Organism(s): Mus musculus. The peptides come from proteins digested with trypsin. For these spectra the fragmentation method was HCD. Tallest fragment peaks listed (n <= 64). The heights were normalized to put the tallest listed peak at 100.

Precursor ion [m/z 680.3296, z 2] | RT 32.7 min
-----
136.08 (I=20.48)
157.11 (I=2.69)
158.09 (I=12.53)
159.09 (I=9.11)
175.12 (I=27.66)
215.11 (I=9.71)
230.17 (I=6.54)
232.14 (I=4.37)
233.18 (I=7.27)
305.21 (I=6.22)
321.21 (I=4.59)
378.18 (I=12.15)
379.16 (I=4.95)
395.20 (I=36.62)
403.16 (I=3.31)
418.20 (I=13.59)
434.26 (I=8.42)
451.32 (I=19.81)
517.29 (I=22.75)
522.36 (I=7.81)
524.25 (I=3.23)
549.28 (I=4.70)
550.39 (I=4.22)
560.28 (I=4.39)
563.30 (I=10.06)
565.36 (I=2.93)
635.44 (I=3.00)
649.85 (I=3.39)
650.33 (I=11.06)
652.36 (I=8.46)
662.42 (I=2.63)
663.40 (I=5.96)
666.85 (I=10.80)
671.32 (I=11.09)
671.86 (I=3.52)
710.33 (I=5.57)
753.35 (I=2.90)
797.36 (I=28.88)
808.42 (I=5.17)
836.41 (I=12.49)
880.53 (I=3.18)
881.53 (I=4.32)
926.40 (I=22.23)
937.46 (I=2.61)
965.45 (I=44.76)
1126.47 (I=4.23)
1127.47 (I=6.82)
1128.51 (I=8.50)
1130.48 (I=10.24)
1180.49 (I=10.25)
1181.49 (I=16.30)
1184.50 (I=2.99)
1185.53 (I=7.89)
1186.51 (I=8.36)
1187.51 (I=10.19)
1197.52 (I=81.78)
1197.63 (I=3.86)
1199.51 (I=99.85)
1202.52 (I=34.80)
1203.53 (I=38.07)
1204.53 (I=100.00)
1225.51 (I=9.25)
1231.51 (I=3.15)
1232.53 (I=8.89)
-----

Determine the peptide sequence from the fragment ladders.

The precursor appears at m/z 680.3296 with charge 2+; its neutral mass is 1358.645 Da.

The y ladder begins at 19.018 (water plus a proton) and is read from the C-terminus:
y1 175.12: +156.10 = R
y2 232.14: +57.02 = G
y3 395.20: +163.06 = Y
y4 524.25: +129.05 = E
y5 710.33: +186.08 = W
y6 797.36: +87.03 = S
y7 926.40: +129.04 = E
From the last y ion up to MH+: 433.25 = E with the terminal +304.21

From a start of one proton (1.007), the b ions read from the N-terminal end:
b1 434.26: +433.25 = E with the terminal +304.21
b2 563.30: +129.04 = E
b3 650.33: +87.03 = S
b4 836.41: +186.08 = W
b5 965.45: +129.04 = E
b6 1128.51: +163.06 = Y
b7 1185.53: +57.02 = G
(MH+ - H2O) less the final b ion: 156.11 = R

This spectrum was matched to [TMTpro]-EESWEYGR, which has a computed mass of 1358.643 Da.

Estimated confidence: firm
Ion assignments:
136.08: immonium Y
157.11: y1-H2O
158.09: y1-NH3
159.09: immonium W
175.12: y1
215.11: y2-NH3
232.14: y2
305.21: cleaved tag
378.18: y3-NH3
395.20: y3
403.16: internal-ESW
434.26: b1
524.25: y4
563.30: b2
650.33: b3
671.32: precursor-H2O++
710.33: y5
797.36: y6
808.42: a4
836.41: b4
926.40: y7
937.46: a5
965.45: b5
1128.51: b6
1185.53: b7